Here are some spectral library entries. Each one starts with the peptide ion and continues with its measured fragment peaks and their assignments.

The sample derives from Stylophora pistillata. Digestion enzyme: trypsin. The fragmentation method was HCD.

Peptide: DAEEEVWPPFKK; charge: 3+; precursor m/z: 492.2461
120.0810 : 26 imm F, 127.1928 : 3, 129.1024 : 35 y(1)-H2O, 130.0652 : 4, 130.0862 : 5 y(1)-NH3, 136.0758 : 10, 141.0658 : 7, 143.0813 : 2,
143.1179 : 4, 147.1131 : 13 y(1), 159.0764 : 48 a(2), 159.0917 : 39 imm W, 173.0918 : 2, 173.1292 : 4, 175.1187 : 7, 183.1492 : 7,
185.1650 : 4, 187.0713 : 18 b(2), 187.0873 : 6, 197.7202 : 3, 201.1234 : 6, 204.1338 : 5, 211.1439 : 7, 231.0973 : 5 int. EE-CO,
241.0815 : 7 int. EE-H2O, 256.1664 : 15, 259.0929 : 8 int. EE, 275.2073 : 4 y(2), 303.3734 : 3, 303.4154 : 16, 308.6929 : 13 y(5)++, 315.1654 : 3,
333.1749 : 2, 358.1599 : 3 int. EEV, 365.2349 : 15, 369.2577 : 8, 370.1223 : 10 int. EEE-H2O, 373.2237 : 2 int. PFK, 388.1346 : 6 int. EEE, 393.2241 : 3 y(6)-NH3++,
421.7752 : 12, 432.2555 : 6, 441.1917 : 4, 457.2944 : 4, 470.2763 : 7 int. PPFK, 488.2816 : 4, 516.3273 : 7, 519.3300 : 19 y(4),
543.3150 : 12, 545.3384 : 13, 574.1986 : 6 b(5), 598.3730 : 6, 616.3807 : 100 y(5), 627.3843 : 8, 628.3704 : 4, 628.8554 : 2,
644.3907 : 4, 644.8298 : 4 y(10)++, 655.2664 : 4, 729.4648 : 33, 802.4667 : 17 y(6), 842.5492 : 9, 901.5302 : 3 y(7), 902.5198 : 2
Reliability: 99%

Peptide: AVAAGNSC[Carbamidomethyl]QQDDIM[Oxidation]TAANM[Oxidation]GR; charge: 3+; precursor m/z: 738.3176
129.1018 : 22, 136.0755 : 23, 143.1175 : 74 a(2), 145.0971 : 7 int. TA-CO, 147.1127 : 10, 171.1122 : 80 b(2), 173.0920 : 10 int. TA, 175.1194 : 9 y(1),
180.1020 : 10, 187.1083 : 8, 197.1285 : 11, 199.1814 : 7, 200.1032 : 8 int. AAG, 201.1223 : 15, 215.1394 : 11, 228.1335 : 7,
231.0767 : 13, 232.1399 : 19 y(2), 242.1493 : 71 b(3), 244.0949 : 8, 249.0905 : 11 int. M[Oxidation]T, 285.1920 : 9 a(4), 289.0959 : 11 int. C[Carbamidomethyl]Q, 313.1859 : 15 b(4),
325.1866 : 9, 359.1197 : 8 int. QDD, 379.1753 : 10 y(3), 429.2200 : 17 y(4)-CH4SO, 433.1857 : 20 y(8)-H2O++, 439.2315 : 11, 442.1919 : 8 y(8)++, 467.2271 : 11 b(6)-NH3,
484.2540 : 11 b(6), 493.2178 : 45 y(4), 500.2563 : 39 y(5)-CH4SO, 564.2546 : 96 y(5), 571.2912 : 36 y(6)-CH4SO, 635.2916 : 64 y(6), 672.3430 : 54 y(7)-CH4SO, 689.3249 : 17,
714.2857 : 8 b(8)-NH3, 720.3641 : 10, 729.3569 : 10, 729.8527 : 13, 736.3389 : 100 y(7), 755.3801 : 26, 801.3563 : 10, 804.4027 : 10,
805.4166 : 8, 819.3754 : 61 y(8)-CH4SO, 842.3656 : 8, 846.4278 : 9, 865.3577 : 20 y(15)++, 883.3738 : 68 y(8), 895.4216 : 8, 976.3470 : 12,
982.5548 : 10, 996.4638 : 7 y(9), 1047.3855 : 13, 1111.4891 : 8 y(10), 1162.5095 : 10 y(11)-CH4SO, 1200.4635 : 9 b(12)-NH3, 1217.4854 : 43 b(12), 1330.5579 : 9 b(13)
Reliability: 99%

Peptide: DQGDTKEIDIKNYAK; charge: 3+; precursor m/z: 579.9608
120.0808 : 14, 129.0661 : 9, 129.1022 : 100 y(1)-H2O, 130.0861 : 26 y(1)-NH3, 133.0605 : 54, 136.0758 : 23 imm Y, 147.1126 : 37 y(1), 154.0498 : 12,
171.0763 : 10, 175.1191 : 17, 182.0443 : 43, 197.1875 : 12, 199.0713 : 13, 200.1389 : 10 y(2)-H2O, 201.1227 : 10 y(2)-NH3, 211.1076 : 25,
216.0976 : 10 a(2), 218.1501 : 19 y(2), 226.0824 : 16 b(2)-H2O, 227.0661 : 21 b(2)-NH3, 228.1336 : 45, 230.1499 : 11 int. TK, 244.0925 : 43 b(2), 244.1657 : 16,
246.0429 : 10, 263.0689 : 25, 289.1859 : 6, 343.1609 : 15, 368.7202 : 71 y(6)++, 388.2546 : 14, 469.2734 : 11, 482.7767 : 11 y(8)++,
495.2539 : 27 y(4), 520.7891 : 17, 535.6133 : 17, 535.9370 : 17, 547.7581 : 12, 553.6189 : 14, 568.2840 : 15, 588.2772 : 11,
611.3492 : 17 y(10)++, 623.3514 : 29 y(5), 629.3091 : 10, 661.8671 : 27 y(11)++, 694.3462 : 18, 695.3543 : 24, 736.4343 : 19 y(6), 738.8873 : 10 y(13)-H2O++,
744.4620 : 15, 747.8920 : 72 y(13)++, 759.3494 : 12, 789.3372 : 10, 803.4106 : 10 y(14)-NH3++, 815.4952 : 13, 816.5151 : 9, 823.3959 : 14,
824.3943 : 23, 851.4650 : 23 y(7), 894.4301 : 22, 895.4351 : 39, 930.5267 : 71, 964.5342 : 19 y(8), 1002.4340 : 23 b(9), 1093.5831 : 17 y(9)
Reliability: 99%

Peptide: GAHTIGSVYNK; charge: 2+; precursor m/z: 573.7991
126.9232 : 4, 126.9327 : 4, 129.0915 : 5, 129.1022 : 100 y(1)-H2O, 129.1129 : 4, 130.0861 : 18 y(1)-NH3, 136.0757 : 28 imm Y, 147.1125 : 27 y(1),
175.1187 : 4, 197.6565 : 9, 215.1383 : 4 int. TI, 226.1176 : 19, 239.1134 : 11 int. HT, 240.1331 : 3, 242.1856 : 4, 244.1289 : 13 y(2)-NH3,
244.1649 : 15, 248.1139 : 27 b(3)-H2O, 261.1562 : 30 y(2), 266.1245 : 28 b(3), 278.1129 : 3 int. YN, 303.4324 : 7, 323.1427 : 3, 349.1606 : 12 b(4)-H2O,
367.1716 : 23 b(4), 407.1907 : 3 y(3)-NH3, 424.2195 : 21 y(3), 462.2477 : 15 b(5)-H2O, 480.2581 : 5 b(5), 500.7619 : 31 y(9)-H2O++, 509.2802 : 4 a(6), 509.7695 : 23 y(9)++,
516.7886 : 4, 523.2852 : 3 y(4), 537.2748 : 4 b(6), 541.3000 : 3, 547.2735 : 5, 555.7866 : 4, 556.2811 : 14, 562.3101 : 3,
564.2988 : 10, 564.7933 : 26 precursor-H2O++, 606.3002 : 4 b(7)-H2O, 624.3057 : 5 b(7), 637.8245 : 3, 667.3399 : 31 y(6), 677.3608 : 4, 705.3671 : 18 b(8)-H2O,
723.3762 : 11 b(8), 780.4229 : 29 y(7), 868.4346 : 10 b(9)-H2O, 881.4703 : 40 y(8), 886.4410 : 14 b(9), 904.4703 : 17, 934.4890 : 3, 1000.4994 : 3
Reliability: 99%

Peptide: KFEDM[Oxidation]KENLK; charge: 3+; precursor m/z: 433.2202
120.0808 : 18 imm F, 126.9248 : 4, 126.9336 : 2, 129.1024 : 100 y(1)-H2O, 130.0864 : 17 y(1)-NH3, 136.0757 : 3, 147.1128 : 31 y(1), 157.1333 : 6,
171.1491 : 3, 173.0914 : 2, 208.9532 : 8, 210.9500 : 10, 231.1490 : 7, 244.0936 : 2, 249.1232 : 11, 259.1441 : 4 b(2)-NH3,
260.1959 : 3 y(2), 262.1515 : 6, 276.1693 : 2 b(2), 277.1160 : 2, 303.3775 : 7, 307.6791 : 2 y(5)-NH3++, 349.1946 : 3, 357.7109 : 34 y(6)-CH4SO++,
374.2396 : 3 y(3), 376.2085 : 2, 389.7094 : 29 y(6)++, 391.7399 : 3, 392.1467 : 4 int. FED, 399.7469 : 13, 400.7485 : 32, 406.2108 : 20,
411.8873 : 9 precursor-CH4SO+++, 415.2270 : 3 y(7)-CH4SO++, 427.5439 : 16 precursor-NH3+++, 447.2172 : 2 y(7)++, 470.7415 : 3, 485.2714 : 9 y(4)-H2O, 503.2087 : 17 b(4)-NH3, 503.2896 : 17,
511.7396 : 3 y(8)++, 520.2396 : 16 b(4), 539.7919 : 2, 549.7742 : 4, 553.2794 : 22 y(9)-CH4SO++, 556.7538 : 4, 557.2517 : 7, 560.3599 : 2,
569.3431 : 7, 571.3475 : 6, 585.2791 : 25 y(9)++, 589.3735 : 2, 590.3127 : 7, 592.2763 : 4, 603.2764 : 4 b(5)-CH4SO, 604.3092 : 2,
623.3182 : 2, 631.3760 : 7 y(5), 638.2903 : 4, 667.3557 : 4, 718.3984 : 3, 737.3698 : 3, 782.3807 : 3, 829.4401 : 9 y(7)-CH4SO
Reliability: 99%

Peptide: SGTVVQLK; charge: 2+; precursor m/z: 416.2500
127.1843 : 3, 127.1945 : 6, 127.2103 : 4, 129.0656 : 4, 129.1023 : 22 y(1)-H2O, 130.0860 : 11 y(1)-NH3, 143.1182 : 5, 145.0608 : 30 b(2),
145.0972 : 4, 147.1127 : 28 y(1), 155.1179 : 18, 159.0759 : 5 int. GT, 173.1283 : 32 int. TV-CO, 175.1187 : 25, 183.1118 : 12 int. TV-H2O, 187.1444 : 4,
197.1281 : 40, 198.4583 : 13, 200.1023 : 14, 201.0870 : 5, 201.1235 : 14 int. TV, 212.1384 : 3, 215.1387 : 40, 225.1225 : 10,
228.0970 : 13 b(3)-H2O, 228.1335 : 20 int. VQ, 242.1507 : 3 int. QL, 243.1349 : 6, 246.1092 : 13 b(3), 258.1454 : 6 int. GTV, 260.1956 : 27 y(2), 261.1557 : 15,
285.6711 : 16, 288.2016 : 6, 293.6985 : 5 y(5)++, 299.1712 : 22, 327.1646 : 9 b(4)-H2O, 327.2020 : 12 int. VVQ, 341.2194 : 4 int. VQL, 359.2397 : 14,
363.7276 : 50 y(7)-H2O++, 370.2428 : 10 y(3)-H2O, 371.2284 : 13 y(3)-NH3, 374.2401 : 4, 388.2560 : 19 y(3), 398.2396 : 5, 407.2446 : 13 precursor-H2O++, 426.2352 : 3 b(5)-H2O,
445.2770 : 20, 460.2878 : 35, 487.3236 : 100 y(4), 554.2988 : 4 b(6)-H2O, 556.3020 : 3, 570.3306 : 6, 571.3207 : 16, 574.3188 : 29,
586.3909 : 48 y(5), 588.3466 : 36, 630.3527 : 4, 687.4362 : 22 y(6), 688.4300 : 4, 718.3578 : 11, 726.4503 : 4 y(7)-H2O, 744.4378 : 17
Reliability: 99%